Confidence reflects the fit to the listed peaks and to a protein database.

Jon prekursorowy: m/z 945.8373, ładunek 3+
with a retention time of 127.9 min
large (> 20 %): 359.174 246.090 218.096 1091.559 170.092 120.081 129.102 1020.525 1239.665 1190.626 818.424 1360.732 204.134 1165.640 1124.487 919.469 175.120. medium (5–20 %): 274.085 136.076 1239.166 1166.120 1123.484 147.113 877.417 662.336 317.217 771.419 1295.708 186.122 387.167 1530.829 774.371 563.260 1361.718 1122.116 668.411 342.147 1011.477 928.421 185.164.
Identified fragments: 147.113 [y1], 204.134 [y2], 317.217 [y3], 662.336 [y6], 818.424 [y8], 919.469 [y9], 1020.525 [y10], 1091.559 [y11], 1190.626 [y12], 1360.732 [y14], 1530.829 [y16], 1122.116 [y24++], 1165.640 [y25++], 1239.166 [y26++], 1295.708 [y27++], 246.090 [b2], 359.174 [b3], 129.102 [y1-H2O], 186.122 [y2-H2O], 342.147 [b3-NH3], 218.096 [a2], 120.081 [immonium F], 1239.665 [y26++ iso1]
Call: NMLFSGTNIAAGKAVGIVATTGVS(fo)TEIGK (confidence 0.55) / NMLFSGTNIAAGKAVGIVATTGVST(fo)EIGK (confidence 0.30)
The doubt is over which residue is modified.
Source protein: Sarcoplasmic/endoplasmic reticulum calcium ATPase 1 (Atp2a1, Q8R429); Location: 206-234; Observed mass: 2834.490 Da

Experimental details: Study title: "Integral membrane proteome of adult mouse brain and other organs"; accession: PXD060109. The sample analysed here came from Mus musculus. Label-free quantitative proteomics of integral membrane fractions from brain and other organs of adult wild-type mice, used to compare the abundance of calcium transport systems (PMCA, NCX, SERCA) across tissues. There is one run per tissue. Experimental condition: genotype: wild type; material: skeletal muscle; extract: integral membrane fraction (carbonate-extracted); time: adult. The sample was digested using trypsin.